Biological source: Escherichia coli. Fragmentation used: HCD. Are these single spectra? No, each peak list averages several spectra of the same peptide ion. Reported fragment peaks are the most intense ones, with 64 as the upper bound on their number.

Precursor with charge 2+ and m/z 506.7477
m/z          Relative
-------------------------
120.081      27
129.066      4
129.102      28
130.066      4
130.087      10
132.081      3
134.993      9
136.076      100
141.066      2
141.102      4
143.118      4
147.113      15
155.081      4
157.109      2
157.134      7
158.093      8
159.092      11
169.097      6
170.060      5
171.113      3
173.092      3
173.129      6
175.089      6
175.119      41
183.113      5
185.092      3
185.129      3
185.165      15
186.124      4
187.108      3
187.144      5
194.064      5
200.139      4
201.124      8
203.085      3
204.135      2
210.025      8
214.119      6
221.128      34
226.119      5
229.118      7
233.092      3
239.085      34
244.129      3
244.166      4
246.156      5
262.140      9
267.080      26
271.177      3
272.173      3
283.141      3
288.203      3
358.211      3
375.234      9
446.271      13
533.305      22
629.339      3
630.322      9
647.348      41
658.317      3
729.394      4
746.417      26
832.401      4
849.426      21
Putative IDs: {"YCVNSASLR": "99%"}
Modifications: none; Calculated mass: 1011.4808 Da; Intensity explained: 60%; Bond coverage: 8 of 8; Organism: Escherichia coli; Order not fixed by the main ion series: none
Marked peaks: {"imm(Y)": 136.076, "y1-H2O": 157.109, "y1-NH3": 158.093, "internal SL-CO": 173.129, "internal CV-CO": 175.089, "y1": 175.119, "internal SL-H2O": 183.113, "internal VN-CO": 186.124, "internal SL": 201.124, "internal CV": 203.085, "internal VN": 214.119, "a2": 239.085, "b2": 267.080, "y2-NH3": 271.177, "y2": 288.203, "y3-NH3": 358.211, "y3": 375.234, "y4": 446.271, "y5": 533.305, "y6-H2O": 629.339, "y6-NH3": 630.322, "y6": 647.348, "y7-NH3": 729.394, "y7": 746.417, "y8-NH3": 832.401, "y8": 849.426}